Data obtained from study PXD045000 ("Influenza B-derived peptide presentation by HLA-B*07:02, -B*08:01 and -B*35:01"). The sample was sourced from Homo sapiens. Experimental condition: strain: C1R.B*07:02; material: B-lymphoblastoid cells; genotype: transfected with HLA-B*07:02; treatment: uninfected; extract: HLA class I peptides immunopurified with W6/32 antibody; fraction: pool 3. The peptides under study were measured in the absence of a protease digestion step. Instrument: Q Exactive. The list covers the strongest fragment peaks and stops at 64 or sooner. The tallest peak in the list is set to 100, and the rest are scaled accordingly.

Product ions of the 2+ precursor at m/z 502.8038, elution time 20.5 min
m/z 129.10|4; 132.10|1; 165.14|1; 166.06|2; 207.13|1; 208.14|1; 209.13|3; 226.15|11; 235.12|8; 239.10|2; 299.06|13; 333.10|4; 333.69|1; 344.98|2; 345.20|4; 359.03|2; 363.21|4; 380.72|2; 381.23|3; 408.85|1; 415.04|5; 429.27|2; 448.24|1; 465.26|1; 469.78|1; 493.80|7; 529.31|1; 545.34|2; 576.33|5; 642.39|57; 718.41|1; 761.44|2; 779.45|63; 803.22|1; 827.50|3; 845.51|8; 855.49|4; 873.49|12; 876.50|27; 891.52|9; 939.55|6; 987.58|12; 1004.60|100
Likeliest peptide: KPHPSRGLL
Assignment confidence: almost certain, 99%
Competing matches: -
Modified residues: none; Precursor mass error: +0.3 ppm; Explained intensity: 75%; Bond coverage: 6 of 8; Protein match: Mitogen-activated protein kinase kinase kinase 12 (MAP3K12, Q12852); Residues: 473-481; Species: Homo sapiens
Interpreted peaks:
1004.60,prec
779.45,y7
642.39,y6
876.50,y8
226.15,b2
235.12,int(PH)
493.80,prec-H2O^2
363.21,b3
345.20,b3-H2O
855.49,b8-H2O
381.23,y7-H2O^2
209.13,b2-NH3
761.44,y7-H2O
545.34,y5
380.72,b7^2
132.10,y1
208.14,b2-H2O
207.13,int(PH-CO)